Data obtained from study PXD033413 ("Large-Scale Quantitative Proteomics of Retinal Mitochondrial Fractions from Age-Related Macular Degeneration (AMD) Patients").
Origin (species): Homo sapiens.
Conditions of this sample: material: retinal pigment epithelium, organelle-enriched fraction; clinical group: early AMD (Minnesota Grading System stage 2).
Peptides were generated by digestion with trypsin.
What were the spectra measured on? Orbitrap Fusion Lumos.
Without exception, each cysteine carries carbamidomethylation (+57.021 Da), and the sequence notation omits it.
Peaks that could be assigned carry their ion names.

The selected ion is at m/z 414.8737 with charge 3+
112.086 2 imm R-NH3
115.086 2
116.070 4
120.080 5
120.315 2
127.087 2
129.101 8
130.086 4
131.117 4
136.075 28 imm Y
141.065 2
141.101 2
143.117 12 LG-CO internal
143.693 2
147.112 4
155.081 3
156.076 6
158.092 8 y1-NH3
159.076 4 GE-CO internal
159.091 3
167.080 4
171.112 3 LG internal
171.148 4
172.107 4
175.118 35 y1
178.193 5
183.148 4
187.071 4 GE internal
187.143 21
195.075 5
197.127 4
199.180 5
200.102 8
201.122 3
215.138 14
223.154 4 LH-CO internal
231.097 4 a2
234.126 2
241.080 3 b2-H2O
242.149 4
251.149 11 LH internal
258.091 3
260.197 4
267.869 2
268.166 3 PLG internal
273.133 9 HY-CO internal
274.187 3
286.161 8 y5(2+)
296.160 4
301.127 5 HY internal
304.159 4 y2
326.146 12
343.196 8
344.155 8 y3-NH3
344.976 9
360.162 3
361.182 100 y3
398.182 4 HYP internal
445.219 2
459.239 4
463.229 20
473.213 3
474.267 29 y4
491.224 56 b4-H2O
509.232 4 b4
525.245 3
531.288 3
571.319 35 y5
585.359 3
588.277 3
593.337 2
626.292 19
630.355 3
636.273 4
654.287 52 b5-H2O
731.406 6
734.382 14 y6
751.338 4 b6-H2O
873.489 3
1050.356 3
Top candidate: EELHYPLGER
Probability correct: 99%
Close rivals: none in contention
Modified residues: none; Precursor mass error: -3.8 ppm; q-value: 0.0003; Source protein: Reticulocalbin-2 (RCN2, Q14257); Measured neutral mass: 1241.599 Da; Order not fixed by the main ion series: E1-H4